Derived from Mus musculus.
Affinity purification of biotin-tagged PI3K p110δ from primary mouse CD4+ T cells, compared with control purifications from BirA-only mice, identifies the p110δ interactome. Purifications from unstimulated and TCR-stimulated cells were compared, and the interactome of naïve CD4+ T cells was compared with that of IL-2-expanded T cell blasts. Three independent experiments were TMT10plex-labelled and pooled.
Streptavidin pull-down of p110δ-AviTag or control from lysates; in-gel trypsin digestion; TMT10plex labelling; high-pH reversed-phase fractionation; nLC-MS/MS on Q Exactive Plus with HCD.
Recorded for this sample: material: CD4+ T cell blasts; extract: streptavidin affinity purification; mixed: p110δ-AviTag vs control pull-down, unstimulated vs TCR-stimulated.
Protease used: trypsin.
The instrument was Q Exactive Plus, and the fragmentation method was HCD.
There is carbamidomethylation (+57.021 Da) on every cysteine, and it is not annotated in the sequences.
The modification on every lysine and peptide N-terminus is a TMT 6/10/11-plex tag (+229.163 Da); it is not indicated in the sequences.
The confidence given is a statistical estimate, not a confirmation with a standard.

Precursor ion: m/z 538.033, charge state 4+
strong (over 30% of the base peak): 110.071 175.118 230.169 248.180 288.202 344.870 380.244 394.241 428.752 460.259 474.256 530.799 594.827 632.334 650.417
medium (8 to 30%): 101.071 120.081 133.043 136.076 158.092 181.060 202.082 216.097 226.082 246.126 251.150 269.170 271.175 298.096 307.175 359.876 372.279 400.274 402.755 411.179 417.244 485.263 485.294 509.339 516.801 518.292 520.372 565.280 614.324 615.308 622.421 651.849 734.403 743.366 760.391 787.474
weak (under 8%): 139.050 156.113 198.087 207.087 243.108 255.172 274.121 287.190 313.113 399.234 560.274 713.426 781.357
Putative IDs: {"GIHLHCIQNSQNTELR": "very strong"}
Modified residues: only the fixed ones; Molecular formula: C87[13C]4H150N29[15N]O28S; Calculated monoisotopic mass: 2148.1061 Da; Share of listed intensity explained: 69%; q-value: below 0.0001; From protein: Protein SLX4IP (Slx4ip, Q9D7Y9); Location: 93-108; Observed mass: 2148.103 Da; Residues whose order the peaks leave open: none
Ions assigned: 175.118 (y1+); 288.202 (y2+); 417.244 (y3+); 518.292 (y4+); 632.334 (y5+); 760.391 (y6+); 287.190 (b1+); 400.274 (b2+); 269.170 (b3++); 650.417 (b4+); 787.474 (b5+); 394.241 (b5++); 474.256 (b6++); 530.799 (b7++); 594.827 (b8++); 651.849 (b9++); 158.092 (y1-NH3+); 271.175 (y2-NH3+); 399.234 (y3-H2O+); 614.324 (y5-H2O+); 615.308 (y5-NH3+); 743.366 (y6-NH3+); 372.279 (a2+); 509.339 (a3+); 622.421 (a4+); 198.087 (int SQ-H2O); 202.082 (int NS); 216.097 (int SQ); 243.108 (int QN); 246.126 (int CI-CO); 251.150 (int IH); 274.121 (int CI); 298.096 (int HC); 411.179 (int LHC); 101.071 (imm(Q)); 110.071 (imm(H)); 133.043 (imm(C(cam))); 230.169 (intact tag)